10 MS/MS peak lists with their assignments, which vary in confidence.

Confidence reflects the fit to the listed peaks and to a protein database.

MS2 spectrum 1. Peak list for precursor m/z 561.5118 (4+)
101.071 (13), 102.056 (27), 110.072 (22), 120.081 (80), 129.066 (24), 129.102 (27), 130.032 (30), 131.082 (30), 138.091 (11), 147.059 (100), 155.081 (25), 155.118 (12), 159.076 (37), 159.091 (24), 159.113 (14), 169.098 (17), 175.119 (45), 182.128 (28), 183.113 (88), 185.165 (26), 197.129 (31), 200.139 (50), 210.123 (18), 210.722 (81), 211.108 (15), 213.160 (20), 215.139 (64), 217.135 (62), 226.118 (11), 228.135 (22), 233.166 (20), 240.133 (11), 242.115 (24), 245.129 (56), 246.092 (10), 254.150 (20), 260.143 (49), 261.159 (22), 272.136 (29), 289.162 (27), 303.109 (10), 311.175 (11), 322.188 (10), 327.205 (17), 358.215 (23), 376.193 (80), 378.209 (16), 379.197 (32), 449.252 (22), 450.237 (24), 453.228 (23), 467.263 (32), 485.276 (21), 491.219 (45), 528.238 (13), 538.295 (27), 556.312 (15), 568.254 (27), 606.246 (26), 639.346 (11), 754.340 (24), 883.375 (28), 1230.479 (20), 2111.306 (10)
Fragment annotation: -
Candidate: unassigned

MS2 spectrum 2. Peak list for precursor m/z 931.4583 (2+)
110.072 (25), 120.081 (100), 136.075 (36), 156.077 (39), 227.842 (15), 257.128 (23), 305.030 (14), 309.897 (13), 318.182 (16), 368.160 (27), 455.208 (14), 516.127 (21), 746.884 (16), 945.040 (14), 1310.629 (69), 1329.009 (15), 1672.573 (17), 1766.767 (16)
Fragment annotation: y1 = 156.077; y2 = 257.128; y13 = 1310.629; b3 = 318.182; GFY internal = 368.160; immonium H = 110.072; immonium F = 120.081; immonium Y = 136.075
Candidate: LGFYAPTAGQEASQIATH
Confidence: tentative, 60%

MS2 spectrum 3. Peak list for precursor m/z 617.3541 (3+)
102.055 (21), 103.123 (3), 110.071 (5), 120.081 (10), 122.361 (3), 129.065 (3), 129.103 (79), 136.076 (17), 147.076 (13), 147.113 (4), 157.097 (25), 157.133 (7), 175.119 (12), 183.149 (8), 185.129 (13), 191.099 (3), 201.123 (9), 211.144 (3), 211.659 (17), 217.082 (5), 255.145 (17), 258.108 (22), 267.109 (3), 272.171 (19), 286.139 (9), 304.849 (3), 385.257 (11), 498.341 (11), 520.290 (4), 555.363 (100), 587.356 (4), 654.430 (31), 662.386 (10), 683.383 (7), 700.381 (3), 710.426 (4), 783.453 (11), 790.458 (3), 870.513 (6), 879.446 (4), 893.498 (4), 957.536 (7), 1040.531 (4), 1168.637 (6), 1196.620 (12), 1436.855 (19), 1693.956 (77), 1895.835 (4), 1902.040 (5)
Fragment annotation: -
Candidate: unknown

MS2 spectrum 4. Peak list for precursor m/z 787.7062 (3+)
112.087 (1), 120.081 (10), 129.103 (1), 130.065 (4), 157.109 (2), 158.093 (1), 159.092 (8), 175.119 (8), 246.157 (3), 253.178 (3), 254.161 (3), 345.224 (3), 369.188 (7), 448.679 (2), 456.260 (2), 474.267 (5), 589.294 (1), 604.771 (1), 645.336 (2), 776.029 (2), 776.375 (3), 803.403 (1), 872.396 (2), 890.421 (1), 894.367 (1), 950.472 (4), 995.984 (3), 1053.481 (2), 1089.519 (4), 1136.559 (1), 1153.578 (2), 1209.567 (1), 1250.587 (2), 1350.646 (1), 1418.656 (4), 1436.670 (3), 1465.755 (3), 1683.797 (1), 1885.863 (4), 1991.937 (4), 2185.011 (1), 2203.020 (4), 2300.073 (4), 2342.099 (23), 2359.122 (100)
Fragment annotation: y1 = 175.119; y2 = 246.157; y3 = 345.224; y4 = 474.267; b2 = 254.161; b3 = 369.188; b5 = 645.336; b7 = 803.403; b8 = 950.472; b9 = 1136.559; b10 = 1250.587; y1-18 = 157.109; y1-17 = 158.093; y4-18 = 456.260; y7-17^2 = 448.679; y10-17^2 = 604.771; immonium R-17 = 112.087; immonium F = 120.081; immonium W = 159.092
Candidate: RPDYISAFWNVVNWDEVAR, carrying an aluminium ion in place of three protons (+23.958 Da) at an undetermined site
Confidence: good, 90%
Taxon: Bacillus subtilis

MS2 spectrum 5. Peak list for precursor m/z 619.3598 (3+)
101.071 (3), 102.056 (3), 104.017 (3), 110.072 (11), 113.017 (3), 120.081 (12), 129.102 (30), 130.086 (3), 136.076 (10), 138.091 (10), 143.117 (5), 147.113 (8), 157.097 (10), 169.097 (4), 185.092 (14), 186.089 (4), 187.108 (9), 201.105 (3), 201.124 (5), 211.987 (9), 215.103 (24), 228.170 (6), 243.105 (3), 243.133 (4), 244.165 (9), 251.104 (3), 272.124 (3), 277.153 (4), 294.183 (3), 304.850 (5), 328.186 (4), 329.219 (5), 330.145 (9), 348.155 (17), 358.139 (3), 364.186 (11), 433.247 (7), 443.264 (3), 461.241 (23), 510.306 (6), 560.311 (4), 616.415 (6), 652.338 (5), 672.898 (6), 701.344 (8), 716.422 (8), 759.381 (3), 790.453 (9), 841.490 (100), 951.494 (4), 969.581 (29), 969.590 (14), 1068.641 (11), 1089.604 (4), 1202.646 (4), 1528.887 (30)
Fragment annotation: y8 = 841.490; y9 = 969.581; y10 = 1068.641; y12^2 = 672.898; y13^2 = 716.422; y14 = 1528.887; b2 = 215.103; b3 = 328.186; a2 = 187.108; GV-28 internal = 129.102; GV internal = 157.097; PS internal = 185.092; GQ internal = 186.089; VK internal = 228.170; SY internal = 251.104; YL internal = 277.153; PSY-18 internal = 330.145; PSY internal = 348.155; SYL internal = 364.186; IPSY internal = 461.241; PSYLV internal = 560.311; immonium Q = 101.071; immonium Y = 136.076
Candidate: VDIPSYLVKPGQTIGVR(me)
Confidence: speculative, 30%

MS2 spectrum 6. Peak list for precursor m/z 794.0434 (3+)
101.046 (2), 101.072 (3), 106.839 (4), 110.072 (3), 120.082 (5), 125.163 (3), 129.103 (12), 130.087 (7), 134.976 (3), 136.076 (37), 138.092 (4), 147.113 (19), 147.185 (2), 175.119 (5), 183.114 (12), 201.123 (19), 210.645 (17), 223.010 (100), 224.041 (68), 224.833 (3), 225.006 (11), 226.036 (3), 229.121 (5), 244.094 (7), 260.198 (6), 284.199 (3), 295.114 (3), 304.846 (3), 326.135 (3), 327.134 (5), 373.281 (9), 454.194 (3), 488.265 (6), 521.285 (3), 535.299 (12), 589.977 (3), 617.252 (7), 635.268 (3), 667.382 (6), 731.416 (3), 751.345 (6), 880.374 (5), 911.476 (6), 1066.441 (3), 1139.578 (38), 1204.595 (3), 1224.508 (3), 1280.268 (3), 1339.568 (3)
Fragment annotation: y1 = 175.119; y4 = 521.285; y6 = 751.345; y7 = 880.374; y9 = 1066.441; y11 = 1224.508; b5 = 535.299; b7 = 731.416; b9-18^2 = 488.265; b10-17 = 1139.578; immonium Q = 101.072; immonium H = 110.072; immonium F = 120.082; immonium Y = 136.076
Candidate: IHANVPVVYYGTGEEN(deam)DFQAR
Confidence: fair, 80%

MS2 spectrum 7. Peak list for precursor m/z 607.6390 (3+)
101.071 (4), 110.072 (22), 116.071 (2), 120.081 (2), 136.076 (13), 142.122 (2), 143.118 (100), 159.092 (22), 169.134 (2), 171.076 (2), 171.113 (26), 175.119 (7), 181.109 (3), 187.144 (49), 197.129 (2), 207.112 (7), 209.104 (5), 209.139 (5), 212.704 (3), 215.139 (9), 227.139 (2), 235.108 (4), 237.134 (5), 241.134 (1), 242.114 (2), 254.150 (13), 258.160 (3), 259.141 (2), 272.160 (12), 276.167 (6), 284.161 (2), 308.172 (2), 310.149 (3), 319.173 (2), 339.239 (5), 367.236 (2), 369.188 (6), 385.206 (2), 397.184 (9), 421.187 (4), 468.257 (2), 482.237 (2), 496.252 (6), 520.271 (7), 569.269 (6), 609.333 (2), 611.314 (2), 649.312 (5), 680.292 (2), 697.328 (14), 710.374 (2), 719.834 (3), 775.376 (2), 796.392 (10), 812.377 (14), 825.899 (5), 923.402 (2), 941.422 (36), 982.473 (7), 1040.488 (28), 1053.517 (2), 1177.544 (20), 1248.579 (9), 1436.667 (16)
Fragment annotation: y1 = 175.119; y2 = 276.167; y4 = 520.271; y5 = 649.312; y6 = 812.377; y7 = 941.422; y8 = 1040.488; y9 = 1177.544; y10 = 1248.579; y12 = 1436.667; y13^2 = 775.376; y14^2 = 825.899; b2 = 171.113; b3 = 272.160; y2-18 = 258.160; y2-17 = 259.141; y7-18 = 923.402; b3-18 = 254.150; b4-18 = 367.236; a2 = 143.118; AH-28 internal = 181.109; IT-28 internal = 187.144; IT-18 internal = 197.129; AH internal = 209.104; HV-28 internal = 209.139; IT internal = 215.139; HV internal = 237.134; AHV internal = 308.172; TAH internal = 310.149; STAH internal = 397.184; immonium H = 110.072; immonium Y = 136.076
Candidate: GITISTAHVEYETE(me)TR
Confidence: good, 85%
Precursor mass error: -0.0 ppm
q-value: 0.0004
Taxon: Bacillus subtilis

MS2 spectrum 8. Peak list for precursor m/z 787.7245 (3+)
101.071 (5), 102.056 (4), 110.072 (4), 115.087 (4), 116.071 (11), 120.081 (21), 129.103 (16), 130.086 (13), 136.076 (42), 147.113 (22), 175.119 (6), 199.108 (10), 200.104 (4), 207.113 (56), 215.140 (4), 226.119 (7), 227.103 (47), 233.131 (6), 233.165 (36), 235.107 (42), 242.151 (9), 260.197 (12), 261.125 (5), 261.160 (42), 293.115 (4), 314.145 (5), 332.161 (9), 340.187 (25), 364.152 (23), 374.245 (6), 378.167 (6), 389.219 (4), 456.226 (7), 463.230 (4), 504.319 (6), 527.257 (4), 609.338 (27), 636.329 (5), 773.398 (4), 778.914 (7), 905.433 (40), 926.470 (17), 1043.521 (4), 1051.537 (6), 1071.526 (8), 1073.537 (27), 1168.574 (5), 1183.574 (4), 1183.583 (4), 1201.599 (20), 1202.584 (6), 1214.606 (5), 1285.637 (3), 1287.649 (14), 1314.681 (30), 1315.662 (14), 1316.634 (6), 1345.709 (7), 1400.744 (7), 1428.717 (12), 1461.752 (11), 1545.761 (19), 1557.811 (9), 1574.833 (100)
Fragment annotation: -
Candidate: not identified

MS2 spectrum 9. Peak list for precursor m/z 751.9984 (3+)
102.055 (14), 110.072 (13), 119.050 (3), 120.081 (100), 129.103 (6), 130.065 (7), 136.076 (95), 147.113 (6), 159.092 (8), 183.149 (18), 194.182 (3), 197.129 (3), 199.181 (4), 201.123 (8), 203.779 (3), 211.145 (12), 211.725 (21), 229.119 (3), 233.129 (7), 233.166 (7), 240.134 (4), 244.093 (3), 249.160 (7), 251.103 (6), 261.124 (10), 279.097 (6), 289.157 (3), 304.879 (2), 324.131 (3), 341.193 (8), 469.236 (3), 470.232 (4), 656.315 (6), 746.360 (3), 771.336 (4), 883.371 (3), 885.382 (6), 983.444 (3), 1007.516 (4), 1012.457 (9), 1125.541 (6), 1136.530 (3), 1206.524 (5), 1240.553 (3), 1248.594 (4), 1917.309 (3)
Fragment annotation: y1 = 147.113; y3 = 341.193; y4 = 470.232; y5 = 656.315; y6 = 771.336; y7 = 885.382; b2 = 261.124; b9 = 1012.457; b10 = 1125.541; b11 = 1240.553; y1-18 = 129.103; a2 = 233.129; PI-28 internal = 183.149; IS internal = 201.123; PI internal = 211.145; LD internal = 229.119; EN internal = 244.093; EGH internal = 324.131; immonium E = 102.055; immonium H = 110.072; immonium Y = 136.076; immonium W = 159.092
Candidate: YPIISIEDGLDENDWEGHK with an aluminium ion in place of three protons (+23.958 Da) (unlocalised)
Confidence: good, 90%
Taxon: Bacillus subtilis

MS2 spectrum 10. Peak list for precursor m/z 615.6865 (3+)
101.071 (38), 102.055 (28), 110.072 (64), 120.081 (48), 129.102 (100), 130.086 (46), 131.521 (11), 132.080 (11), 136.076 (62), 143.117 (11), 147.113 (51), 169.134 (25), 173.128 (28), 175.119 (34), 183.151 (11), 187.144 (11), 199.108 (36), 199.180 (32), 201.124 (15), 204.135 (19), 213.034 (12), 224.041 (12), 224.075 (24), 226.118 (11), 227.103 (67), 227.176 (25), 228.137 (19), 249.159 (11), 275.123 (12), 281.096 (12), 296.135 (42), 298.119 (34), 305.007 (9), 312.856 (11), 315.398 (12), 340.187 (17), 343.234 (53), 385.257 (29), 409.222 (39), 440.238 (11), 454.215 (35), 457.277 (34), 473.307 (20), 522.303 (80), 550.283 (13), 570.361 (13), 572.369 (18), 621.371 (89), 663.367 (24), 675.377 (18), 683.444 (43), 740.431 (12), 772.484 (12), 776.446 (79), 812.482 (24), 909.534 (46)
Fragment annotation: y1 = 147.113; y3 = 343.234; y4 = 457.277; y5 = 570.361; y6 = 683.444; y7 = 812.482; y8 = 909.534; b3 = 296.135; b4 = 409.222; b5 = 522.303; b6 = 621.371; y1-18 = 129.102; y1-17 = 130.086; PEL internal = 340.187; immonium E = 102.055; immonium H = 110.072
Candidate: SAHLLVLSDPELLNPVK
Confidence: firm, 99%
Precursor mass error: -1.7 ppm
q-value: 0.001
Taxon: Bacillus subtilis
Specificity: one end was not made by the enzyme

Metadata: Source organism: Bacillus subtilis subsp. subtilis str. 168. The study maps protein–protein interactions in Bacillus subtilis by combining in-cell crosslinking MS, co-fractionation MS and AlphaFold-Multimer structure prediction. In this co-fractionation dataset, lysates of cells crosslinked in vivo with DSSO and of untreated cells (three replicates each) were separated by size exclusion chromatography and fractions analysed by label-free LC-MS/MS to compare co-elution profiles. The digest was prepared with trypsin. Analysis was carried out on Q Exactive.